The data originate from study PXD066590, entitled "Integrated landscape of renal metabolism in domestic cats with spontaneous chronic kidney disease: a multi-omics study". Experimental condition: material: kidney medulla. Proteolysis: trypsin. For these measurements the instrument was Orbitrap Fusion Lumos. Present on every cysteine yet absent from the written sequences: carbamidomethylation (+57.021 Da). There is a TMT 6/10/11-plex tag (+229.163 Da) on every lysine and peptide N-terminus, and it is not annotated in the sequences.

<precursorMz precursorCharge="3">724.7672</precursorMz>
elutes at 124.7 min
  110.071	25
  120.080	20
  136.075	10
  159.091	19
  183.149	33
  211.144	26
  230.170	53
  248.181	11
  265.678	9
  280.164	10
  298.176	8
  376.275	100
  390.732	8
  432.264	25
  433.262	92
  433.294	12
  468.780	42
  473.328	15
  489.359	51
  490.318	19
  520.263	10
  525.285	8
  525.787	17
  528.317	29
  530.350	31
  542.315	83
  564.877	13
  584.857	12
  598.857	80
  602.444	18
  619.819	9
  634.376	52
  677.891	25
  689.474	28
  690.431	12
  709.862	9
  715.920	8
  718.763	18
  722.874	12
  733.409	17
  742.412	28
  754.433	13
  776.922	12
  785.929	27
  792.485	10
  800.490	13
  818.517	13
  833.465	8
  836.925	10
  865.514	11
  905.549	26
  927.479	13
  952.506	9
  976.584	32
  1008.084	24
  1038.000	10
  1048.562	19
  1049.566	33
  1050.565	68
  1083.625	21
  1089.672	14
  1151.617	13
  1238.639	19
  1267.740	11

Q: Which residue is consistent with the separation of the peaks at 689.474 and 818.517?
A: The gap amounts to 129.043; the matching residue is glutamate (E) at residue mass 129.043.

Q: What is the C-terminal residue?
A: Lysine, written K.

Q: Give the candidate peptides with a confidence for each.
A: KYDAFLASESLIK
Estimated confidence: secure

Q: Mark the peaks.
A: 120.080 (F immonium), 136.075 (Y immonium), 230.170 (tag ion), 376.275 (y1+), 433.262 (b3++), 468.780 (b4++), 489.359 (y2+), 542.315 (b5++), 598.857 (b6++), 602.444 (y3+), 634.376 (b7++), 677.891 (b8++), 689.474 (y4+), 718.763 (parent-H2O+++), 733.409 (b9-H2O++), 742.412 (b9++), 776.922 (b10-H2O++), 785.929 (b10++), 818.517 (y5+), 833.465 (b11-H2O++), 865.514 (b3+), 905.549 (y6+), 976.584 (y7+), 1083.625 (b5+), 1089.672 (y8+), 1267.740 (b7+)